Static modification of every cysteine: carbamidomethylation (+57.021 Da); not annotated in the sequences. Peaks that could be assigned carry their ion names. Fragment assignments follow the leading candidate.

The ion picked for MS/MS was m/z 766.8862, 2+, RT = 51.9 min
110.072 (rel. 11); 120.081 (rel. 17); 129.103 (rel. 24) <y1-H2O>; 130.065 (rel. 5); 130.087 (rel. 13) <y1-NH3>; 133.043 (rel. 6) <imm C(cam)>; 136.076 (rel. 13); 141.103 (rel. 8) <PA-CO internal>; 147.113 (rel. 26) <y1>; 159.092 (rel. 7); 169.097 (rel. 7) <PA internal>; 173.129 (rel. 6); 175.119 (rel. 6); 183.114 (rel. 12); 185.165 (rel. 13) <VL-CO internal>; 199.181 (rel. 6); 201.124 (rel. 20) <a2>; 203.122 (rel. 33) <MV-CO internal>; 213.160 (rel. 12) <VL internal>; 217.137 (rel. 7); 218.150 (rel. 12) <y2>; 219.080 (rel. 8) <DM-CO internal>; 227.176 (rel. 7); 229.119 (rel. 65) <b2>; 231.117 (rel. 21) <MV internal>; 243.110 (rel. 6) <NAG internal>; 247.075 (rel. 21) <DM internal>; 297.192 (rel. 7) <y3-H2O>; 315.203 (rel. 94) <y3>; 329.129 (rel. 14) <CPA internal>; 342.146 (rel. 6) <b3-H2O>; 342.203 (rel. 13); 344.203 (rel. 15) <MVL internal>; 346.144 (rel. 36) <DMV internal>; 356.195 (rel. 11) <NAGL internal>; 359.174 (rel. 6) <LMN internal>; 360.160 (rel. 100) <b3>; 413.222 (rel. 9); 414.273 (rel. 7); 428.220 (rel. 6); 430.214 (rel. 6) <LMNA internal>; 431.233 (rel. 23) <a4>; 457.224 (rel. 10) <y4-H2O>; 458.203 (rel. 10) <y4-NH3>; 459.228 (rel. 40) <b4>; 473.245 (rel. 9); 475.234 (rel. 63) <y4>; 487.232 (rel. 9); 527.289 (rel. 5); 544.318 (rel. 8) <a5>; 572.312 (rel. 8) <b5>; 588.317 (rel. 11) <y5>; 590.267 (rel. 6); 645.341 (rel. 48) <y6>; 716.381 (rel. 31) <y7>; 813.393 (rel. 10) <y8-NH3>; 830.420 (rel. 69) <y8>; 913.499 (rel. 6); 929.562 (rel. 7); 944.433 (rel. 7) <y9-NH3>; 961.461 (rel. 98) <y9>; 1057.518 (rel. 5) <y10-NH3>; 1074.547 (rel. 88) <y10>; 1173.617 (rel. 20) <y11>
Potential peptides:
- LDMVLMNAGLCPAK: 99%
Formula: C65H113N17O19S3
Error: +1.2 ppm
Explained intensity: 87%
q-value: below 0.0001
Species: Gibberella zeae
Order not shown by the fragments: L1-D2

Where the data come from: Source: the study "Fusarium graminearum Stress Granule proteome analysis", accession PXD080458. The specimen is from Fusarium graminearum. Enzyme used for proteolysis: trypsin. The measurements were made on Q Exactive.